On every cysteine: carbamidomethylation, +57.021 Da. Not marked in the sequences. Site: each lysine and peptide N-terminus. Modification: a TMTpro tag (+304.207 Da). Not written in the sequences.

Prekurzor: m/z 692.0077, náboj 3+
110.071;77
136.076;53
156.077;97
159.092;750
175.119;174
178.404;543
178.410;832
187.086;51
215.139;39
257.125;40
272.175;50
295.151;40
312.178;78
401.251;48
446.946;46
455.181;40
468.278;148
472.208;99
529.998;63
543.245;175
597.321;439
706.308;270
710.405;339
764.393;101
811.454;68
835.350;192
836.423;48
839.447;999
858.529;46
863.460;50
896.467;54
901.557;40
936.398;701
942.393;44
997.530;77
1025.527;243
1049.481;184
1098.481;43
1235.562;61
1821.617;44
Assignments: [(110.071, "imm. H"), (136.076, "imm. Y"), (159.092, "imm. W"), (175.119, "y1"), (215.139, "internal IT"), (295.151, "y2-NH3"), (312.178, "y2"), (455.181, "y3-NH3"), (468.278, "b1"), (472.208, "y3"), (543.245, "y4"), (597.321, "b2"), (706.308, "y5"), (710.405, "b3"), (811.454, "a4"), (835.350, "y6"), (839.447, "b4"), (936.398, "y7"), (997.530, "a5"), (1025.527, "b5"), (1049.481, "y8"), (1235.562, "y9")]
First choice: YEIEWITEYACHR [near certain]
Mods: only the fixed ones; Formula: C88[13C]7H137N21[15N]2O27S; Mass error: +3.0 ppm; Matched intensity: 70%; Order not fixed by the main ion series: none

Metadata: Sample species: Homo sapiens. The digestion used trypsin. MS2 spectra: HCD, acquired on Orbitrap Fusion Lumos.